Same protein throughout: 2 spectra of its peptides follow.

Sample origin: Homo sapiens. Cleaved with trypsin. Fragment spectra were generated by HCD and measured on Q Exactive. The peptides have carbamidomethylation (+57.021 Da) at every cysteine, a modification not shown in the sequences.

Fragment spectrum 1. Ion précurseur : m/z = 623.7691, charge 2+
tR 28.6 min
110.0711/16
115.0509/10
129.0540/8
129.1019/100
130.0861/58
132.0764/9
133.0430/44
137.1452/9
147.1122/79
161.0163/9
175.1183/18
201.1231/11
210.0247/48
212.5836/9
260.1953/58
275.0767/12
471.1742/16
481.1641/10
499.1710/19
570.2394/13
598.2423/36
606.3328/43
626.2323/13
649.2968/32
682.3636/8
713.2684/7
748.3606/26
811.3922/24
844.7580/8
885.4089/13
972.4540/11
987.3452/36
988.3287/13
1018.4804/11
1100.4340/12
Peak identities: 147.1122 y1, 260.1953 y2, 649.2968 y5, 748.3606 y6, 885.4089 y7, 972.4540 y8, 115.0509 b2, 275.0767 b3, 499.1710 b5, 598.2423 b6, 987.3452 b9, 1100.4340 b10, 129.1019 y1-H2O, 130.0861 y1-NH3, 481.1641 b5-H2O, 471.1742 a5, 110.0711 immonium H, 133.0430 immonium C(cam)
Best match: GGCSHVCNDLK
ID confidence: 0.99

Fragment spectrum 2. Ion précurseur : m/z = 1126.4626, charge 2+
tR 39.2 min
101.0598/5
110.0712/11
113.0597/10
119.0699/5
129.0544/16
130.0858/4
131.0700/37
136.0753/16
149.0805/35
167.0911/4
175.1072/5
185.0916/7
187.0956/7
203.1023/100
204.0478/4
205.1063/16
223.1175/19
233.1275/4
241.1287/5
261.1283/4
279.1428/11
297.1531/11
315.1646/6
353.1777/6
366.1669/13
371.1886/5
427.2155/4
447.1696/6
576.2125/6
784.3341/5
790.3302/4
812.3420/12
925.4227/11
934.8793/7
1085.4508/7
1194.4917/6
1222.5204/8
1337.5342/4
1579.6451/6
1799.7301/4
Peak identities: 366.1669 y3, 203.1023 b2, 447.1696 b4, 576.2125 b5, 812.3420 b7, 925.4227 b8, 1085.4508 b9, 1222.5204 b10, 1579.6451 b13, 790.3302 b13^2+, 1799.7301 b15, 185.0916 b2-H2O, 934.8793 b16-H2O^2+, 175.1072 a2, 110.0712 immonium H, 136.0753 immonium Y
Best match: TTEDEVHICHNQDGYSYPS
ID confidence: 0.99

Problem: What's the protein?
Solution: Low-density lipoprotein receptor (LDLR, P01130).

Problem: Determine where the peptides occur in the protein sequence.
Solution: GGCSHVCNDLK (323-333), TTEDEVHICHNQDGYSYPS (831-849).

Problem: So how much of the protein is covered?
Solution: 30 of 860 residues; coverage 3%.